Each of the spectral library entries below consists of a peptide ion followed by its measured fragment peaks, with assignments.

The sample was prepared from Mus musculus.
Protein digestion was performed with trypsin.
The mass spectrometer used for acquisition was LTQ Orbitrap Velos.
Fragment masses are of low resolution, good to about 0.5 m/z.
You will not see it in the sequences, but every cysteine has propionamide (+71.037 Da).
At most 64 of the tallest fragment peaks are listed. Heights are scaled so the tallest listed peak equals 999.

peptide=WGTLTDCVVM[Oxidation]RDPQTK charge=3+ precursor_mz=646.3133
1033.3   113, 1032.5   191
896.1   78 <b15++>, 885.4   89
877.2   108, 876.1   310 <y15++>
848.3   179, 847.5   217 <y14++>
797.9   101, 797.2   202 <y13++>
770.5   206, 741.2   135
740.5   325 <y12++>, 733.4   359
732.6   113, 724.9   74
724.0   220 <b12-H2O++>, 715.6   86
701.9   73, 690.4   200
689.7   80 <y11++>, 638.4   73
637.3   560, 635.6   260
634.8   999, 632.7   86 <y10++>
632.0   321, 630.2   193
629.2   359, 628.2   517
627.5   87, 626.4   331
622.1   69, 620.1   117
619.3   122, 618.5   68
617.7   94, 614.9   287
614.0   391, 612.1   83
603.1   82, 602.4   86
601.2   82, 590.6   140
568.6   162, 567.9   219
561.3   76, 560.2   231
559.5   746 <b5 or y14-H2O+++>, 558.6   68
553.3   137, 523.2   137
518.1   165, 517.0   143
508.9   72, 495.7   141 <y8++>
474.1   79, 473.2   316 <y4>
460.4   70, 459.2   130
403.1   141, 343.1   96
304.0   71, 244.1   73 <b2>
ID confidence: 0.99